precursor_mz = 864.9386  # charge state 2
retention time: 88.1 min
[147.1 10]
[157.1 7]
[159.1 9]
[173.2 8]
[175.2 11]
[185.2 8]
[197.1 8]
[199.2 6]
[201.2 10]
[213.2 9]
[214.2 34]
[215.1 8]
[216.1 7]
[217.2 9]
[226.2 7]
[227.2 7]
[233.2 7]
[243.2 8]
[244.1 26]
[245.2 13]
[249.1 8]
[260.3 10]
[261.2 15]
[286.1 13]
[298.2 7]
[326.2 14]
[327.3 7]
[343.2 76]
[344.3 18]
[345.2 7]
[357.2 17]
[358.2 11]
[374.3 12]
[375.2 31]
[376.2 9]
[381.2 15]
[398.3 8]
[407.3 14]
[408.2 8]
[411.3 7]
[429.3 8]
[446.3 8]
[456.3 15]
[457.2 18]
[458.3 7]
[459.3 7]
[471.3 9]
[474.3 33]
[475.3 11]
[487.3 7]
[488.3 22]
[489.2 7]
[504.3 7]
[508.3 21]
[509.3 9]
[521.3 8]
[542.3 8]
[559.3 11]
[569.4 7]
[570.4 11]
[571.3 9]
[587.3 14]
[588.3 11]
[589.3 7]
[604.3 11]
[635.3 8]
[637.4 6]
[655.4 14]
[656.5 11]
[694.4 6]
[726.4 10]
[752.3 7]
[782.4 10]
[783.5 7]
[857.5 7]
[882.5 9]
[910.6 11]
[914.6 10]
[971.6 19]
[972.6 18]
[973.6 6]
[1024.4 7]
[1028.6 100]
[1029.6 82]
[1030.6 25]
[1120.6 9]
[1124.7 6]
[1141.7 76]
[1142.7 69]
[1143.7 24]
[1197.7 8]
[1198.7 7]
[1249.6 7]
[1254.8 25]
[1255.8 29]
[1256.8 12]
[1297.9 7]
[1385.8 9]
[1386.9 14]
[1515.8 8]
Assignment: VNEMIIGGGMAFTFLK via the M+1 peak (prob. 20%); or VN(deam)EMIIGGGMAFTFLK (prob. 5%)
A deamidated peptide is hard to tell from a heavier isotope of the unmodified one.
Observed mass: 1727.863 Da (M+1 peak)
What each peak is (first sequence):
m/z 1028.6: y10
m/z 1029.6: y10 iso1
m/z 343.2: b3
m/z 1141.7: y11
m/z 1142.7: y11 iso1
m/z 214.2: b2
m/z 474.3: b4
m/z 1254.8: y12
m/z 508.3: y4
m/z 971.6: y9
m/z 457.2: b4-NH3
m/z 456.3: b4-H2O
m/z 655.4: y5
m/z 326.2: b3-NH3
m/z 587.3: b5
m/z 407.3: y3
m/z 570.4: b5-NH3
m/z 475.3: b4 iso1
m/z 559.3: a5
m/z 260.3: y2
m/z 726.4: y6
m/z 147.1: y1
m/z 914.6: y8
m/z 1385.8: y13
m/z 509.3: y4 iso1
m/z 197.1: b2-NH3
m/z 446.3: a4
m/z 243.2: y2-NH3
m/z 458.3: b4-NH3 iso1
m/z 857.5: y7
m/z 569.4: b5-H2O
m/z 1124.7: y11-NH3
m/z 637.4: y5-H2O

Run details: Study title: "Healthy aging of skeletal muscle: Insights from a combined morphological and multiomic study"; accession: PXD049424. The sample under study is from Homo sapiens. Cryosections lysed in SDS buffer with sonication, reduced (TCEP), alkylated (IAA), S-Trap trypsin digestion; nano-LC C18 120 min gradient, DIA acquisition on Orbitrap with iRT standards; MaxQuant library-based LFQ. Conditions of this sample: material: skeletal muscle biopsy; clinical group: healthy (no neuromuscular disorder); extract: whole tissue protein lysate, tryptic digest. Protease: trypsin. Instrument used: Orbitrap Fusion Lumos. Fragmentation used: HCD. The fragment scans are low resolution (about ±0.5 m/z).